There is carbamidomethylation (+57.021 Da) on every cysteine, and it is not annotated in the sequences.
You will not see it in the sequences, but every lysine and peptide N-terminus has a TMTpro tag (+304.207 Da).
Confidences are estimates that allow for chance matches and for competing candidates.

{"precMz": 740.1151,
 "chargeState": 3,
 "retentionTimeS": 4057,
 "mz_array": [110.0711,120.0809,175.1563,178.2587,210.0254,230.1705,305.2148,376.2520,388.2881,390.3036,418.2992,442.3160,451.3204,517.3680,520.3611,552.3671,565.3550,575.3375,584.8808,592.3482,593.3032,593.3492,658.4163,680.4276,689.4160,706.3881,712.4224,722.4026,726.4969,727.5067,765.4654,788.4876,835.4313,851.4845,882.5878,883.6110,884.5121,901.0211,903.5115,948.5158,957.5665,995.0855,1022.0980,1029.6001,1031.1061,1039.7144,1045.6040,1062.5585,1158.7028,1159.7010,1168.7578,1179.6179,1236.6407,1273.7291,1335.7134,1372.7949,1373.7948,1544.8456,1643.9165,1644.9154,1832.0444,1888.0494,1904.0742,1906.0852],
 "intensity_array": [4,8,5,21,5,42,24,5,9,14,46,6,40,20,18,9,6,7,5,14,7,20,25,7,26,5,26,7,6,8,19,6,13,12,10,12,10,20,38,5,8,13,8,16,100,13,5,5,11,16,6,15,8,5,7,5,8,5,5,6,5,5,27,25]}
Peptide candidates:
1) LVGDVDFEGVKK, firm
Chemical formula: C83[13C]21H171N17[15N]6O28; Error: +2.0 ppm; Intensity explained: 42%; Backbone bonds with an ion: 10 of 11; Protein match: Bifunctional methylenetetrahydrofolate dehydrogenase/cyclohydrolase, mitochondrial (Mthfd2, P18155); Species: Mus musculus; Stretches of unproven order: G3-D4
Fragment assignments:
120.0809,imm(F)
305.2148,tag ion
390.3036,a1
418.2992,b1
442.3160,y2++
451.3204,y1
517.3680,b2
520.3611,y4++
584.8808,y5++
658.4163,y6++
689.4160,b4
765.4654,y8++
788.4876,b5
851.4845,y10++
884.5121,b11++
901.0211,y11++
903.5115,b6
1039.7144,y4
1168.7578,y5
1179.6179,b8
1236.6407,b9
1335.7134,b10

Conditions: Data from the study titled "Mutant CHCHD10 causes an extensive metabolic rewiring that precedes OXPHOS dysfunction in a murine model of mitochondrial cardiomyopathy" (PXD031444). Origin (species): Mus musculus. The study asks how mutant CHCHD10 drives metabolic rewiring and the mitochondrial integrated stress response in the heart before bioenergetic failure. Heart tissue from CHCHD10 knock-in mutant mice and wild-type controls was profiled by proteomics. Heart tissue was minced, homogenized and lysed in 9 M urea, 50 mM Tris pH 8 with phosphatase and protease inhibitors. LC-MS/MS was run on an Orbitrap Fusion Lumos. Conditions of this sample: material: heart. The peptides result from digestion with trypsin. Run on Orbitrap Fusion Lumos, fragmented with HCD.